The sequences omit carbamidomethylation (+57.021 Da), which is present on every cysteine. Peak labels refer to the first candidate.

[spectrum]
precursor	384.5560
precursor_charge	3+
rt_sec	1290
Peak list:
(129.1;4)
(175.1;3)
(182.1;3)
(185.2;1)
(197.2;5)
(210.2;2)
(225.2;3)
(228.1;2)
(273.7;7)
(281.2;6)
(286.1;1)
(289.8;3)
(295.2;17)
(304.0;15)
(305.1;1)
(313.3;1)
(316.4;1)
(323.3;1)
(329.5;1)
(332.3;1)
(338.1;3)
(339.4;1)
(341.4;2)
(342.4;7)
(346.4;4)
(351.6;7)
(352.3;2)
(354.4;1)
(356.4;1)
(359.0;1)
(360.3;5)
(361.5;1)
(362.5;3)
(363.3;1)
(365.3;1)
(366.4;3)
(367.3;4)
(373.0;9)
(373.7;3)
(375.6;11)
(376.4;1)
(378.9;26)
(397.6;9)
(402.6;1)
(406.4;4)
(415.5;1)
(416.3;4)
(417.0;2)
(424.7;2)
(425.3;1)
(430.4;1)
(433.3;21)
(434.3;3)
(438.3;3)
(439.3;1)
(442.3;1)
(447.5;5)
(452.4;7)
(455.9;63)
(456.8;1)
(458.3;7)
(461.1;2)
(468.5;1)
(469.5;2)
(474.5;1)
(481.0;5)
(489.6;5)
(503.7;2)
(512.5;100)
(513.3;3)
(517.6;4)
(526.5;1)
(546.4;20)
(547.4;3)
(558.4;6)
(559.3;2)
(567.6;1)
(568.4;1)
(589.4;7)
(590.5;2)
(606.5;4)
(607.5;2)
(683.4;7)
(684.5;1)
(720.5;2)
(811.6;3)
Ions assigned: {"175.1": "y1", "433.3": "y3", "546.4": "y4", "683.4": "y5", "811.6": "y6", "406.4": "y6^2+", "455.9": "y7^2+", "512.5": "y8^2+", "341.4": "b3", "606.5": "b5", "360.3": "b6^2+", "225.2": "b2-NH3", "304.0": "b5^2+ or y2", "397.6": "y6-H2O^2+ or y6-NH3^2+", "378.9": "parent-H2O^3+", "434.3": "y3 13C", "547.4": "y4 13C", "684.5": "y5 13C"}
Proposed sequence: KIVQHLEER
Posterior probability: 99%
PTMs: none
Elemental formula: C50H86N16O15
Calculated mass: 1150.6459 Da
Cleavages seen: 7 of 8
Protein: Uncharacterized protein SAV0385 (SAV0385, P60854)
Taxon: Staphylococcus aureus
Neutral mass: 1150.646 Da
Order not shown by the fragments: none

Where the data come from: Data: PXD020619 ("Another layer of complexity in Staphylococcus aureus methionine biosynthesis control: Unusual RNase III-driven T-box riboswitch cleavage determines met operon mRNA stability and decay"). The sample is from Staphylococcus aureus subsp. aureus str. Newman. The proteins had been digested by trypsin. Fragmentation | CID. Fragment masses are of low resolution, good to about 0.5 m/z.